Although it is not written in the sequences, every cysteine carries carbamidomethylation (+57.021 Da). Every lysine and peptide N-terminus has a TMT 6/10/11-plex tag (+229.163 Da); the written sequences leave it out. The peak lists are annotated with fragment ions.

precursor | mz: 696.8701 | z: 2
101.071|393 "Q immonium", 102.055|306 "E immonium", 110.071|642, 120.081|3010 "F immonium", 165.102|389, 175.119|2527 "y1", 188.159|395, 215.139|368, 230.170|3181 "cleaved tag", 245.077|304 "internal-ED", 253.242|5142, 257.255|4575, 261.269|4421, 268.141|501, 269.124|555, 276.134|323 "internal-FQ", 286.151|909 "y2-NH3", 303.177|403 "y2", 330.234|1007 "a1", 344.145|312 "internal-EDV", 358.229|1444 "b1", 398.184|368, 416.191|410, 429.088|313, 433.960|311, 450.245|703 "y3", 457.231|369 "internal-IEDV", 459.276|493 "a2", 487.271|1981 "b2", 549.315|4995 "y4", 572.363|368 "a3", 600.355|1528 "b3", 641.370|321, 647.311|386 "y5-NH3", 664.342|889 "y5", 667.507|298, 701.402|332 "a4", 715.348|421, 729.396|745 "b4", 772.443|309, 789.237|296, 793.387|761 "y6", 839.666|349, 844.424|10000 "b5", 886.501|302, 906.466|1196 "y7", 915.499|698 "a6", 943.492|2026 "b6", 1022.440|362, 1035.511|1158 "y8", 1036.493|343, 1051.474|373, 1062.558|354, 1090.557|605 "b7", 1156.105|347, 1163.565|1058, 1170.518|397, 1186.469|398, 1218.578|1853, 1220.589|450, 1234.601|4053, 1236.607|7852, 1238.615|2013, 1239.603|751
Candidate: QEIEDVFQR (firm)
Error: +0.6 ppm | Intensity explained: 51% | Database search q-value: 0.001 | Protein: Splicing factor, arginine/serine-rich 3 (MGAL_10B064556, A0A8B6HGF0) | Location: 127-135 | Taxon: Mytilus galloprovincialis | Measured neutral mass: 1391.726 Da

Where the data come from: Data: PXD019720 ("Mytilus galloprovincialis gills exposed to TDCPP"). The biological material was derived from Mytilus galloprovincialis. Experimental condition: run type: fraction series; material: gills; mixed conditions: control, solvent control (acetone) and TDCPP 10 µg/L at 7 and 28 days; extract: high pH reversed-phase peptide fraction; fraction: fraction 2. Protease for the digest: trypsin. Data were collected on LTQ Orbitrap Elite.